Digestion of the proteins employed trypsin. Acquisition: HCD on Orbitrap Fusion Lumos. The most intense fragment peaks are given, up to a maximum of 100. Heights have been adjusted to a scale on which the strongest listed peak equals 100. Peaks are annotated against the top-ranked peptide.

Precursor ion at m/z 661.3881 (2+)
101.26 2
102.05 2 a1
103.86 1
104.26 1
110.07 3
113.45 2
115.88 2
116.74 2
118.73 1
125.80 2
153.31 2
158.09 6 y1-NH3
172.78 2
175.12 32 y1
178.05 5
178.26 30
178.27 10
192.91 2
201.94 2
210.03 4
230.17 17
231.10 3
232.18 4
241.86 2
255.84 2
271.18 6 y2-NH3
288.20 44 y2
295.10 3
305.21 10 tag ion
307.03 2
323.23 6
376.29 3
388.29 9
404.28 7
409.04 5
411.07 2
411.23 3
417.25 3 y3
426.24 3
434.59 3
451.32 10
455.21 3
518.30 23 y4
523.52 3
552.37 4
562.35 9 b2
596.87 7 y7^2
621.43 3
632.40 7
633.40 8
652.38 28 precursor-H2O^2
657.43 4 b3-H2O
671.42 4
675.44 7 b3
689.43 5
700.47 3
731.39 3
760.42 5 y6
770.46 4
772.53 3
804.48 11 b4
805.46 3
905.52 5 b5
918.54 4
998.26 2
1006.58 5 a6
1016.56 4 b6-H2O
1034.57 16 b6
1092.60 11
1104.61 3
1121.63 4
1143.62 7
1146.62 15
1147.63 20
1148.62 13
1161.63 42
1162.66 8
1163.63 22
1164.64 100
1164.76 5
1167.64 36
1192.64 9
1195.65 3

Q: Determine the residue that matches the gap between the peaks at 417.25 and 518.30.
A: Spacing 101.05 -> threonine (T), residue mass 101.05.

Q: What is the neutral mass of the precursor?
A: 1320.762 Da, the result of (m/z minus 1.00728) times 2.

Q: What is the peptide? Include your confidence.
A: EK[TMTpro]IETELR
Certainty: 0.99

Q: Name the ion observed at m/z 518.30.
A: m/z 518.30: y4, the last 4 residues (TELR), charge 1+.

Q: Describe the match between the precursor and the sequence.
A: Theory gives m/z 661.3860; the error is then +3.2 ppm.

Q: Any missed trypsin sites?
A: 1, on the C-terminal side of K2.

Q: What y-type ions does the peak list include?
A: y1, y2, y3, y4, y6 and y7.